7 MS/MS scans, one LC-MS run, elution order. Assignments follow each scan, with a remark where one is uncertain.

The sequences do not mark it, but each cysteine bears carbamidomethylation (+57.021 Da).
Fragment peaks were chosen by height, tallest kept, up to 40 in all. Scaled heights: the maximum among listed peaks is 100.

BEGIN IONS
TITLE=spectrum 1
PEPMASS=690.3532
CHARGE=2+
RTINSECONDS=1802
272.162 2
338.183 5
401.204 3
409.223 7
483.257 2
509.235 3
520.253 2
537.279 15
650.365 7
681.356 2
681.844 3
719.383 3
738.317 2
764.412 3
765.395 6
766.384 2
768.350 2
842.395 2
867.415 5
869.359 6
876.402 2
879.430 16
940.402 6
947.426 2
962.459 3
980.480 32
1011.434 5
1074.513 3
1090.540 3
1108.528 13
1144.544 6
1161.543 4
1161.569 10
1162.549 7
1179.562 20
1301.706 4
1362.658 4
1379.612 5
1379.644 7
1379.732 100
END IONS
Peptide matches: {"SLAQTNN(deam)IQAYR": 0.65, "SLAQTN(deam)NIQAYR": 0.35}
Positional isomers that this scan does not fully resolve.
Neutral mass: 1378.692 Da
Ion assignments, taking the likeliest candidate: b3 272.162, y2 338.183, y3 409.223, b5-H2O 483.257, y4-NH3 520.253, y4 537.279, y5 650.365, precursor-H2O++ 681.356, precursor-NH3++ 681.844, y6 765.395, y7 879.430, y8-H2O 962.459, y8 980.480, y9-H2O 1090.540, y9 1108.528, y10-H2O 1161.569, y10-NH3 1162.549, y10 1179.562

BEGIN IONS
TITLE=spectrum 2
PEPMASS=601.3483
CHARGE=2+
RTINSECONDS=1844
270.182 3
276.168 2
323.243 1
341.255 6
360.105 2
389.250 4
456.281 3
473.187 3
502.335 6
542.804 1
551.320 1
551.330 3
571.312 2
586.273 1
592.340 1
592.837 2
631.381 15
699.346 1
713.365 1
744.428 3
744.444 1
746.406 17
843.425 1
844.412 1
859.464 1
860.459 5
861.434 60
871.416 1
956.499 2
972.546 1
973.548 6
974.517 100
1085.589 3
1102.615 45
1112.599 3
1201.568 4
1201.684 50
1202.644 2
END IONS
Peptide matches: {"VKIDN(deam)Q(deam)IITR": 0.99}
PTMs: deamidation on N5 and deamidation on Q6
Elemental formula: C52H92N14O18
Precursor mass error: +8.9 ppm
Neutral mass: 1200.682 Da
Ion assignments: y2 276.168, b3-H2O 323.243, b3 341.255, internal DN(deam)Q(deam) 360.105, y3 389.250, b4 456.281, internal IDN(deam)Q(deam) 473.187, y4 502.335, y9-H2O++ 542.804, b5 571.312, precursor-H2O++ 592.340, precursor-NH3++ 592.837, y5 631.381, y6 746.406, y7-H2O 843.425, y7-NH3 844.412, y7 861.434, y8-H2O 956.499, y8 974.517, y9-NH3 1085.589, y9 1102.615, precursor 1201.684

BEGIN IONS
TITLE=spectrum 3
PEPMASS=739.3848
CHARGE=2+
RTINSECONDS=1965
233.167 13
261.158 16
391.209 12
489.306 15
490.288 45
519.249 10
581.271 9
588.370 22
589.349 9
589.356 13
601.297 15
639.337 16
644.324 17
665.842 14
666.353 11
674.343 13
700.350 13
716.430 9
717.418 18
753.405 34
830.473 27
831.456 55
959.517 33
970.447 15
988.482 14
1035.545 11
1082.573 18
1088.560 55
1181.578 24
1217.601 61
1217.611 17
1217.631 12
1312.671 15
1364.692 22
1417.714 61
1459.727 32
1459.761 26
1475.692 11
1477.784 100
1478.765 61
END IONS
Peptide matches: {"FLEQ(deam)QNQVLQ(deam)TK": 0.80, "FLEQ(deam)Q(deam)NQVLQTK": 0.05, "FLEQ(deam)QN(deam)QVLQTK": 0.05, "FLEQ(deam)QNQ(deam)VLQTK": 0.05}
Positional isomers that this scan does not fully resolve.
Neutral mass: 1476.755 Da
Ion assignments, taking the likeliest candidate: a2 233.167, b2 261.158, y4 490.288, b4 519.249, y5 589.356, y11++ 665.842, y6 717.418, y7 831.456, y8 959.517, b8-H2O 970.447, b8 988.482, y9 1088.560, y10 1217.601, y11-H2O 1312.671

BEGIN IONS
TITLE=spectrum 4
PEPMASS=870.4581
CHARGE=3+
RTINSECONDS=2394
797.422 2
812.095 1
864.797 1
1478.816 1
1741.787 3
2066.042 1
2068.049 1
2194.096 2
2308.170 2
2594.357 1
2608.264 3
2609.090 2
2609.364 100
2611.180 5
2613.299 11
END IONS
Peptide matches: unknown
Neutral mass: 2608.352 Da

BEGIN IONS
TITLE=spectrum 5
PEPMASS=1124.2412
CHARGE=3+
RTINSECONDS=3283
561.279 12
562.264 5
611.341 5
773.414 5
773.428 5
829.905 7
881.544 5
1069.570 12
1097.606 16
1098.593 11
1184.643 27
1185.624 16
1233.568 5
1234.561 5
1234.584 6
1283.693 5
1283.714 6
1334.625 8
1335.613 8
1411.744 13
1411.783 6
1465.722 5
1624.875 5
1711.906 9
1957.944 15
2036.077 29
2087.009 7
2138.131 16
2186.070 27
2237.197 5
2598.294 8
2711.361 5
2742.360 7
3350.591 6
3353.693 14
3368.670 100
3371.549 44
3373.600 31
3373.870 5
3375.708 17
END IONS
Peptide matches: {"DVLISTGSNSCVTPN(deam)ISNVQVSPNLLVSNANR": 0.65, "DVLISTGSN(deam)SCVTPNISNVQVSPNLLVSNANR": 0.10, "something else": 0.25}
Positional isomers that this scan does not fully resolve.
Neutral mass: 3369.702 Da
Ion assignments, taking the likeliest candidate: y5 561.279, b6-H2O 611.341, b8 773.414, y7 773.428, y20++ 1069.570, y10 1097.606, y11 1184.643, b12 1233.568, b12 isotope 1234.561, y12 1283.714, b13 1334.625, y13 1411.783, y28++ 1465.722, y15 1624.875, y16 1711.906, y20 2138.131, y21 2237.197, b25 2598.294, b26 2711.361, y26 2742.360

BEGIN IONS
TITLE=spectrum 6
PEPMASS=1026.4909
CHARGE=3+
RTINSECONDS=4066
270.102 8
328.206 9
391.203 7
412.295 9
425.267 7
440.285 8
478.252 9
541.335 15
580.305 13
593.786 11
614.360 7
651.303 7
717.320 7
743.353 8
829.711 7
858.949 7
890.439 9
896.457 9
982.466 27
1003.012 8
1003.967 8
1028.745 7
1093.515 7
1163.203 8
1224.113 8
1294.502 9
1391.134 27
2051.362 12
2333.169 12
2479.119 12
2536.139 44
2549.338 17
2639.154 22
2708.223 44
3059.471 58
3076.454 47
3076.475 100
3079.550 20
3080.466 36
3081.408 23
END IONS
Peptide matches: no confident match
Neutral mass: 3076.451 Da

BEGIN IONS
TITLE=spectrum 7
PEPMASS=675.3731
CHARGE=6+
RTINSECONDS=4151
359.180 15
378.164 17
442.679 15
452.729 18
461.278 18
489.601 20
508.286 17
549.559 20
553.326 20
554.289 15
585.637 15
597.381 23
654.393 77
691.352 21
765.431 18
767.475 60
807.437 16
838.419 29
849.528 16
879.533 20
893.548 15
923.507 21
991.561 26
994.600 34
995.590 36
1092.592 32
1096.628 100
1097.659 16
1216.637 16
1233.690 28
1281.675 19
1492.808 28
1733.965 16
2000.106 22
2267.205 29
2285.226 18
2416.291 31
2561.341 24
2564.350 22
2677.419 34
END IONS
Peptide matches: {"IYPNPVKDLLN(deam)IELPHKVNDFTFEITDLLGHSLIK": 0.20, "IYPN(deam)PVKDLLNIELPHKVNDFTFEITDLLGHSLIK": 0.15, "IYPNPVKDLLNIELPHKVNDFTFEITDLLGHSLIK as its M+1 isotope": 0.10, "IYPNPVKDLLNIELPHKVN(deam)DFTFEITDLLGHSLIK": 0.10, "something else": 0.45}
The extra dalton could be deamidation or an isotope peak.
Neutral mass: 4046.195 Da
Ion assignments, taking the likeliest candidate: internal TFE 378.164, y5 597.381, y6 654.393, internal PHKVND 691.352, y7 767.475, y9 995.590, y10 1096.628, b22++ 1281.675, b13-H2O 1492.808, y15 1733.965

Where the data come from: The analysed material came from Chryseobacterium nematophagum. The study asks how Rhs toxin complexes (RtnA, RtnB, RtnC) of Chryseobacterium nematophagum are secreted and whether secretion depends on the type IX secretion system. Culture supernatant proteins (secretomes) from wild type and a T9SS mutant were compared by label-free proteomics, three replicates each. Experimental condition: material: culture supernatant (secreted proteins); genotype: wild type; time: overnight culture; extract: TCA precipitation. The protein sample was treated with trypsin for digestion. Measured on timsTOF HT.